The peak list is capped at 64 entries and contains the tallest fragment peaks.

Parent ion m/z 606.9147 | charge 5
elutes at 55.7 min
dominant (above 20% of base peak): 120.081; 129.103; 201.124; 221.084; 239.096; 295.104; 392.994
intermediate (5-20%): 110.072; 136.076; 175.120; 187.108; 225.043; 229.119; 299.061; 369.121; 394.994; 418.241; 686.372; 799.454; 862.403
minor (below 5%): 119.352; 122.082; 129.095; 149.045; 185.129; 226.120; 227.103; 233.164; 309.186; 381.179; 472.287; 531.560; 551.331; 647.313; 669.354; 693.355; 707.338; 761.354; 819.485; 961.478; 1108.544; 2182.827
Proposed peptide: KDLVETLLHEM[+15.9949]IHAYLFVTNNDKDR
P(correct): 90%
Modified residues: oxidation on M11; Formula: C134H212N36O42S; Mass error: +3.0 ppm; Bond coverage: 9 of 24; Source protein: DNA-dependent metalloprotease SPRTN (SPRTN, Q9H040); Residues: 103-127; Species: Homo sapiens; Measured neutral mass: 3029.537 Da
What each peak is:
175.120 y1
418.241 y3
647.313 y5
761.354 y6
381.179 y6^2
862.403 y7
961.478 y8
1108.544 y9
686.372 b6
799.454 b7
226.120 b2-H2O
227.103 b2-NH3
669.354 b6-NH3
110.072 Imm-H
120.081 Imm-F
136.076 Imm-Y

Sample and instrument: Organism(s): Homo sapiens. The protein sample was treated with trypsin for digestion. Precursors were fragmented using HCD.